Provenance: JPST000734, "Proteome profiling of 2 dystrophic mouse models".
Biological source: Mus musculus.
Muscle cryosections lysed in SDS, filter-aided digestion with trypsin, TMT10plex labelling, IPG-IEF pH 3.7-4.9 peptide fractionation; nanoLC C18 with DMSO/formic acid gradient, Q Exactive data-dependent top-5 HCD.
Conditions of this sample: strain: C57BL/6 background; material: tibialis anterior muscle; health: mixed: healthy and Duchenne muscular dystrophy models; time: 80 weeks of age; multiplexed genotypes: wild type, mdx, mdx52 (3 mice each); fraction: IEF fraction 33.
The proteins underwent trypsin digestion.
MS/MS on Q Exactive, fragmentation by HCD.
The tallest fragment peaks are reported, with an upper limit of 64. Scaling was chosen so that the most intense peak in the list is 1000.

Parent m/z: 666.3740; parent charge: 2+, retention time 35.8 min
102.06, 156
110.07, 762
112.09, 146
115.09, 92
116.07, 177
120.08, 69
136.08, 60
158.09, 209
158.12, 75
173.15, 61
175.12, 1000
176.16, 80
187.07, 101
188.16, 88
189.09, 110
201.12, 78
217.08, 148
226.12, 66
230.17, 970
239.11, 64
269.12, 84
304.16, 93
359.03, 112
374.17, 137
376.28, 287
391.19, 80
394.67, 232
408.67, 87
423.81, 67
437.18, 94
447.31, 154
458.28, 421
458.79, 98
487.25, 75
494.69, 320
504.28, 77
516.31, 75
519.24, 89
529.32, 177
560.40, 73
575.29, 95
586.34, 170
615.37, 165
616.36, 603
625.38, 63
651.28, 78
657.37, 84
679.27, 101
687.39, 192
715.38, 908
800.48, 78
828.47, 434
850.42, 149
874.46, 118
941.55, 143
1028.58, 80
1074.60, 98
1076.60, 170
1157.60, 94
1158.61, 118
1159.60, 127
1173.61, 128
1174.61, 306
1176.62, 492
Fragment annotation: y(1)+ 175.12 | tag ion 230.17 | b(4)+ 715.38 | b(5)+ 828.47 | b(1)+ 458.28 | y(1)-NH3+ 158.09 | a(4)+ 687.39 | b(2)+ 529.32 | b(3)+ 586.34 | immonium E 102.06 | immonium R-NH3 112.09 | b(6)+ 941.55 | y(3)-NH3+ 374.17 | y(8)+ 874.46 | y(2)+ 304.16 | p-H2O++ 657.37 | y(3)+ 391.19 | b(7)+ 1028.58 | a(5)+ 800.48 | y(4)+ 504.28 | y(4)-NH3+ 487.25
Possible peptides:
#1 [TMT6plex]-K[Succinyl]AGEILSER (prob. 0.90)
PTMs: a TMT 6/10/11-plex tag on the N-terminus and succinylation on K1; Precursor mass error: +2.9 ppm; Share of listed intensity explained: 47%; Backbone bonds with an ion: 8 of 8; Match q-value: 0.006; From protein: Nebulin (Neb, A0A571BF58)